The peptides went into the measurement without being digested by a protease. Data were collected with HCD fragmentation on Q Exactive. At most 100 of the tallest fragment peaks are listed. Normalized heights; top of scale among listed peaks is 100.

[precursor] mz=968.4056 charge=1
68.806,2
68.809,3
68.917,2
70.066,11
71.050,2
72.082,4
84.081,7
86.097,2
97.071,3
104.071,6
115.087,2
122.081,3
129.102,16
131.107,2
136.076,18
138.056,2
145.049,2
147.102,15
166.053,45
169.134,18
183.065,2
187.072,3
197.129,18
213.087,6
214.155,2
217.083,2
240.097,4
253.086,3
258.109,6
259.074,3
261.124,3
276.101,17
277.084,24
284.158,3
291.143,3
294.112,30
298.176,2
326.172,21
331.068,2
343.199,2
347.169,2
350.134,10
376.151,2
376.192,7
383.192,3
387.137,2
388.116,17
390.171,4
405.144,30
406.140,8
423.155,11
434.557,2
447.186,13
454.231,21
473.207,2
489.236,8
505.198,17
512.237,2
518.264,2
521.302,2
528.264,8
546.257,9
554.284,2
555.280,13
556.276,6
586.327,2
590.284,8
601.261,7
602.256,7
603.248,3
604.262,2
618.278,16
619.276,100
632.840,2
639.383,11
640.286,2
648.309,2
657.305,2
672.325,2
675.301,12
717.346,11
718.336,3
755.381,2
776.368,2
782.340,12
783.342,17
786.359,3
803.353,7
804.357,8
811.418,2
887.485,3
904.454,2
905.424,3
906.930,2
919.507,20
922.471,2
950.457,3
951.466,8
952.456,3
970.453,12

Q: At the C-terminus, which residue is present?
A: Methionine (M).

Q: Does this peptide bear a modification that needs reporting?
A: Yes. Mods: oxidation on M8.

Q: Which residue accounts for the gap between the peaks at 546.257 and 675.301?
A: The spacing comes out at 129.044. That corresponds to glutamate (E), residue mass 129.043.

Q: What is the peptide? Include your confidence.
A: GEYPVEQM[+15.9949]
Confidence: high

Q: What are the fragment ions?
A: 70.066 = imm P; 72.082 = imm V; 136.076 = imm Y; 166.053 = y(1); 187.072 = b(2); 276.101 = y(2)-H2O; 294.112 = y(2); 326.172 = int(PVE); 350.134 = b(3); 405.144 = y(3)-H2O; 423.155 = y(3); 447.186 = b(4); 454.231 = int(PVEQ); 489.236 = int(EYPV); 505.198 = y(4)-NH3; 518.264 = a(5); 546.257 = b(5); 555.280 = y(5)-CH4SO; 601.261 = y(5)-H2O; 619.276 = y(5); 675.301 = b(6); 718.336 = y(6)-CH4SO; 782.340 = y(6); 803.353 = b(7)

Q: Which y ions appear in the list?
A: y1, y2, y3, y5 and y6.

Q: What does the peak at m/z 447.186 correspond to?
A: The annotation at m/z 447.186 is b(4), which stands for the first 4 residues (GEYP), charge 1+.

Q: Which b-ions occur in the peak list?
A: b2, b3, b4, b5, b6 and b7.

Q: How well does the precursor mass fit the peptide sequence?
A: theoretical_mz=968.4030; error=+2.7 ppm.